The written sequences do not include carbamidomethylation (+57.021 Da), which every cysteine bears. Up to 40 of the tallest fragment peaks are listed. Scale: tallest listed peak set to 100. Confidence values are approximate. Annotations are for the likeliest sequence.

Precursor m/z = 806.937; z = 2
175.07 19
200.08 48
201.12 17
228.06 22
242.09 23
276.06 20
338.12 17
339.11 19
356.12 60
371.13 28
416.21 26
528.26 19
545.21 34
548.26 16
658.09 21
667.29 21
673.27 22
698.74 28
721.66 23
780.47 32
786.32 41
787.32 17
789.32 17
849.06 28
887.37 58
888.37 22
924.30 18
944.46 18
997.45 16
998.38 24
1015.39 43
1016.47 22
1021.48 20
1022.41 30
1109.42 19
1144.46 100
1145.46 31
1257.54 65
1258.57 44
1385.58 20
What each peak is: 175.07 -> y1 | 200.08 -> a2 | 228.06 -> b2 | 338.12 -> b3-H2O | 339.11 -> b3-NH3 | 356.12 -> b3 | 416.21 -> y3 | 528.26 -> y4-NH3 | 545.21 -> y4 | 673.27 -> y5 | 786.32 -> y6 | 787.32 -> y6 isotope | 887.37 -> y7 | 888.37 -> y7 isotope | 997.45 -> y8-H2O | 998.38 -> y8-NH3 | 1015.39 -> y8 | 1016.47 -> y8 isotope | 1144.46 -> y9 | 1145.46 -> y9 isotope | 1257.54 -> y10 | 1258.57 -> y10 isotope | 1385.58 -> y11
Putative peptide: NLQLEQTLQELQR, 99%
Mods: none
Calculated mass: 1611.8580 Da
Backbone bonds with an ion: 10 of 12
From protein: histidine kinase (Tery_3575, Q10YL5)
Protein positions: 203-215
Taxon: Trichodesmium erythraeum
Order taken from the database: N1-L2, L11-Q12

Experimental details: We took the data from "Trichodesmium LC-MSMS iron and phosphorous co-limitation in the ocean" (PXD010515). Origin (species): Trichodesmium erythraeum IMS101. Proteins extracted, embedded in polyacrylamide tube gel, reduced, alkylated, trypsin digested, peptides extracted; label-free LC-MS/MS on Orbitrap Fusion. The sample: strain: IMS101. Proteolysis: trypsin. What were the spectra measured on? Orbitrap Fusion. Fragment m/z values are accurate only to about 0.5.